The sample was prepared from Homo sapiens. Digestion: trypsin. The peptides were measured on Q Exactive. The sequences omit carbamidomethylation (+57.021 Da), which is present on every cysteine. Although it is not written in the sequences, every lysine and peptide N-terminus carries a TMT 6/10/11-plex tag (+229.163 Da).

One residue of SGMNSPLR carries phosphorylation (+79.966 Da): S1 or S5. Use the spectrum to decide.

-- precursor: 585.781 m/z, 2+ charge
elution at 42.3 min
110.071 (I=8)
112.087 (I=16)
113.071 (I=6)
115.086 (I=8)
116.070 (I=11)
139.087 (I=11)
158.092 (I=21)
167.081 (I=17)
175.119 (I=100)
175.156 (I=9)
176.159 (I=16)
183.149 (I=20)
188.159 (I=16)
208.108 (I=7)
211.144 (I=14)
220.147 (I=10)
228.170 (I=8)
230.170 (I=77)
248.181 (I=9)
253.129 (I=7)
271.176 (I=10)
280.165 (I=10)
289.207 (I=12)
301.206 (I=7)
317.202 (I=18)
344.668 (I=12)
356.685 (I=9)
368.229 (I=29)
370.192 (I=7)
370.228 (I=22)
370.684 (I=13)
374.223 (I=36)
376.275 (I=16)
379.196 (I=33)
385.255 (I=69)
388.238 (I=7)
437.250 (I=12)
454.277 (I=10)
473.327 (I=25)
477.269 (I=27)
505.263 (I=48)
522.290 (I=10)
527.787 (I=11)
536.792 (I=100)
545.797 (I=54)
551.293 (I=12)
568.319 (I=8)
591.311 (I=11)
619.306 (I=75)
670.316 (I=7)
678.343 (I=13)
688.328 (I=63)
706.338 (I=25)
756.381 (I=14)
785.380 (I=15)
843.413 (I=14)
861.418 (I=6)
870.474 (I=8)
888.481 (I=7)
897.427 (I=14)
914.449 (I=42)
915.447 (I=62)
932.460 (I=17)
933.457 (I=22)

The modification lies on S5, hence SGMNS[Phospho]PLR. b2 at 374.223, b3 at 505.263 and b4 at 619.306 can be explained by S5 but not by S1.

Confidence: 99%
Fragment assignments: immonium R-NH3 at 112.087, y1-NH3 at 158.092, y1 at 175.119, internal-PL-CO at 183.149, internal-PL at 211.144, tag ion at 230.170, y2-NH3 at 271.176, a1 at 289.207, b1 at 317.202, y3-NH3 at 368.229, b2 at 374.223, y3 at 385.255, y4-H3PO4 at 454.277, a3 at 477.269, b3 at 505.263, prec-H3PO4^2+ at 536.792, y5-H3PO4 at 568.319, a4 at 591.311, b4 at 619.306, b5-H3PO4 at 688.328, y7-H3PO4 at 756.381, b6-H3PO4 at 785.380